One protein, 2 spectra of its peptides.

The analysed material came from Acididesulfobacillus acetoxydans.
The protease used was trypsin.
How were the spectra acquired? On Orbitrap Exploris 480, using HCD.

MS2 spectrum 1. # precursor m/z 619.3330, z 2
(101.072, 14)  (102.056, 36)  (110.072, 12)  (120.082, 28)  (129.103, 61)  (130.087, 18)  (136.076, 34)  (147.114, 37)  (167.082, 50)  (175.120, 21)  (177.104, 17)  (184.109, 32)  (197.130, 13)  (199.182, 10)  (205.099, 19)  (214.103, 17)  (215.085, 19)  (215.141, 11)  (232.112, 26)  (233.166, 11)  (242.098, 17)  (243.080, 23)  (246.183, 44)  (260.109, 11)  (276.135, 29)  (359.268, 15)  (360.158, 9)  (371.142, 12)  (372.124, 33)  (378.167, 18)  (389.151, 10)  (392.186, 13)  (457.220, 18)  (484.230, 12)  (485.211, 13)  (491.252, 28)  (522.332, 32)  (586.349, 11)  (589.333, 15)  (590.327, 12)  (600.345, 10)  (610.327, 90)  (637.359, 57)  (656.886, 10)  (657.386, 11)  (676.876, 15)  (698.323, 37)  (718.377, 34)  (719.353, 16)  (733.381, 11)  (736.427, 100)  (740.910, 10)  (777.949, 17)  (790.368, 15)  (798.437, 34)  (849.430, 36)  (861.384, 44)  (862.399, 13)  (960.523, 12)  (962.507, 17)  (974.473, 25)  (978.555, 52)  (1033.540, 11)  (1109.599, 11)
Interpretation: QMEIVDYIVK - 0.99
Fragment annotation: 101.072 (a1), 102.056 (imm(E)), 129.103 (y1-18), 130.087 (y1-17), 136.076 (imm(Y)), 147.114 (y1), 232.112 (a2), 242.098 (b2-18), 243.080 (b2-17), 246.183 (y2), 260.109 (b2), 359.268 (y3), 371.142 (b3-18), 372.124 (b3-17), 378.167 (int(VDY)), 389.151 (b3), 392.186 (int(DYI)), 484.230 (b4-18), 485.211 (b4-17), 491.252 (int(IVDY)), 522.332 (y4), 610.327 (precursor-18^2), 637.359 (y5), 698.323 (b6-18), 736.427 (y6), 861.384 (b7-18), 974.473 (b8-18), 978.555 (y8), 1109.599 (y9)
Probably co-isolated: GFALMESVVER, charge 2, m/z 619.32; its peaks: 175.120 (y1), 205.099 (b2), 276.135 (b3), 589.333 (y5), 718.377 (y6), 962.507 (y8), 1033.540 (y9)

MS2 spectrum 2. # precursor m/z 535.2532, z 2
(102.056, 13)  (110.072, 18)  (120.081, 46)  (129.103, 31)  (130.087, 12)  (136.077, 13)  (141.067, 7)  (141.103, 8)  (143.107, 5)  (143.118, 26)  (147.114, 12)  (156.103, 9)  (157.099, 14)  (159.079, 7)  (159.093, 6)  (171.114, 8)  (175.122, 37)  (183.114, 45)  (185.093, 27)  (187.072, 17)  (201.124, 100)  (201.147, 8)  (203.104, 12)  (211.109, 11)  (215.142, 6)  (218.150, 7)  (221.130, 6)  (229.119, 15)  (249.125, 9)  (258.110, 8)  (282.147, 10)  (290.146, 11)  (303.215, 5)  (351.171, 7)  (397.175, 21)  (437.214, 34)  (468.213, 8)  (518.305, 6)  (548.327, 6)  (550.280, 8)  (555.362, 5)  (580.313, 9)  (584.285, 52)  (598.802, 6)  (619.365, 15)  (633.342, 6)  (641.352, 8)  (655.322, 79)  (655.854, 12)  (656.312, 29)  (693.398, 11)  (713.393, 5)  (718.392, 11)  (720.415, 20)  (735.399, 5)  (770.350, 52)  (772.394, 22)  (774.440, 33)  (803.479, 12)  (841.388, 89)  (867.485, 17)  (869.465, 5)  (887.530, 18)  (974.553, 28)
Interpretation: EVADAFFDR - 0.99
Fragment annotation: 102.056 (a1), 120.081 (imm(F)), 143.118 (int(VA-28)), 159.079 (int(AD-28)), 171.114 (int(VA)), 175.122 (y1), 187.072 (int(AD)), 201.124 (a2), 211.109 (b2-18), 229.119 (b2), 258.110 (int(ADA)), 282.147 (b3-18), 290.146 (y2), 397.175 (b4-18), 437.214 (y3), 468.213 (b5-18), 584.285 (y4), 655.322 (y5), 770.350 (y6), 841.388 (y7)

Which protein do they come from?
4Fe4S-binding SPASM domain protein (DEACI_2036, A0A8S0WGU8).

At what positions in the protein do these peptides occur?
EVADAFFDR (124-132), QMEIVDYIVK (158-167).

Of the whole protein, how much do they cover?
19/452 residues (4%).